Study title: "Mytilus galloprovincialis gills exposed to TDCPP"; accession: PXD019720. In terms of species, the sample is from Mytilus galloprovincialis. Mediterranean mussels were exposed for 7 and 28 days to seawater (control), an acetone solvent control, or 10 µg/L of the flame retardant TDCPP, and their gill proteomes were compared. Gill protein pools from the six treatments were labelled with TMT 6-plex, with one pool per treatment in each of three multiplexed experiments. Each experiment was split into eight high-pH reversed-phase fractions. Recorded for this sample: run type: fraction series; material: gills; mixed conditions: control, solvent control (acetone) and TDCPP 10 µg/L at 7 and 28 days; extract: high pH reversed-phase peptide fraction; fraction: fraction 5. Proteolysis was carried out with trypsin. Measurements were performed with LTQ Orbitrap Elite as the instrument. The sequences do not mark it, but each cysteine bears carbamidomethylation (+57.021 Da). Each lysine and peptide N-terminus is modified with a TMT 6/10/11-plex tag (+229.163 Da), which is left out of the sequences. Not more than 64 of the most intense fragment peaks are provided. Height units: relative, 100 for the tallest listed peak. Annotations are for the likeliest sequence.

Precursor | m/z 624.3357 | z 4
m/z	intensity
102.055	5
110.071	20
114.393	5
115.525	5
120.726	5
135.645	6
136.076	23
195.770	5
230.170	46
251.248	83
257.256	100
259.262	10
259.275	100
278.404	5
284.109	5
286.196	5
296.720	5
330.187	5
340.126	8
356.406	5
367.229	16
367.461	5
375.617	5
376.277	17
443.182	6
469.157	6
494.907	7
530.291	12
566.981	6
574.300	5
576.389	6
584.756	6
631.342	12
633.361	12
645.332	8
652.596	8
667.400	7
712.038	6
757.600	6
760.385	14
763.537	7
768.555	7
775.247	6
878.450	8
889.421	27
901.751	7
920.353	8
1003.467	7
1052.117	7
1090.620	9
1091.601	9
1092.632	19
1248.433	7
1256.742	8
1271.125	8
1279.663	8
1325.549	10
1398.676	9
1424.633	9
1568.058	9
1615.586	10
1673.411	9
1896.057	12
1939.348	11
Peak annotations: 102.055 = imm(E), 110.071 = imm(H), 136.076 = imm(Y), 230.170 = intact tag, 367.229 = b1, 376.277 = y1, 530.291 = b2, 631.342 = b3, 760.385 = b4, 889.421 = b5
Candidate: HYTEEVAANDKECIK - 90%
Molecular formula: C100[13C]12H179N24[15N]3O34S | Calculated mass: 2493.3142 Da | Error: -0.2 ppm | Protein match: Proteasome subunit alpha type (MGAL_10B051070, A0A8B6HUT7) | Protein's organism: Mytilus galloprovincialis | Observed mass: 2493.314 Da | Order not shown by the fragments: V6-I14